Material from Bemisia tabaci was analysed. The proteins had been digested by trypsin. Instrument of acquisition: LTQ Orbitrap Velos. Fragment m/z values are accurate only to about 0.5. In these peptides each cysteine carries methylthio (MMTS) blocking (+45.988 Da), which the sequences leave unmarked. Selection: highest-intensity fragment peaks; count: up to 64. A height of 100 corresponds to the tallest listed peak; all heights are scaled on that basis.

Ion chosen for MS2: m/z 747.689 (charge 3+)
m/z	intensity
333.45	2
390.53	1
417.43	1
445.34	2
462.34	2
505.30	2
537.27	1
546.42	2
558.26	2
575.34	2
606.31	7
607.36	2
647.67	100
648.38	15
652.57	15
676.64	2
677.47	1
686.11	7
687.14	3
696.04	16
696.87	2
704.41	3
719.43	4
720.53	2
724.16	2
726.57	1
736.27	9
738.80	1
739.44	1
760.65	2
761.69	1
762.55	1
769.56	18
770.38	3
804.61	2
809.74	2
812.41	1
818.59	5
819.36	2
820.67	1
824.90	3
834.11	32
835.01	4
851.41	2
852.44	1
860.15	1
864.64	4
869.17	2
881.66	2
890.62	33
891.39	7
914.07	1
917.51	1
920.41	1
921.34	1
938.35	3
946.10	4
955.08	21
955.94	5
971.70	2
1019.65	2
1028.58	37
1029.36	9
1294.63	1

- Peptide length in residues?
  It contains 20 residues.

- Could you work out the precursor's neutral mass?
  Neutral mass = 3 × (m/z − 1.00728) = 2240.045 Da.

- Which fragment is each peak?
  505.30 y5, 606.31 y6 +T, 719.43 y7 +L, 546.42 y10^2+ +DKE, 652.57 y12^2+ +PD, 696.04 y13^2+ +S, 769.56 y14^2+ +F, 834.11 y15^2+ +E, 890.62 y16^2+ +L, 955.08 y17^2+ +E, 1028.58 y18^2+ +F, 724.16 y19^3+ +N, 704.41 b6, 851.41 b7 +F, 938.35 b8 +S, 818.59 b14^2+, 869.17 b15^2+ +T, 824.90 y15-H2O^2+, 946.10 y17-H2O^2+, 1019.65 y18-H2O^2+, 558.26 b5-NH3, 607.36 y6 iso1, 720.53 y7 iso1, 852.44 b7 iso1

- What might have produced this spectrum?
  ANFELEFSPDDKELTDAATK
Estimated probability: 0.99
Close rivals: none close

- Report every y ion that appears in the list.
  y5, y6, y7, y10, y12, y13, y14, y15, y16, y17, y18 and y19.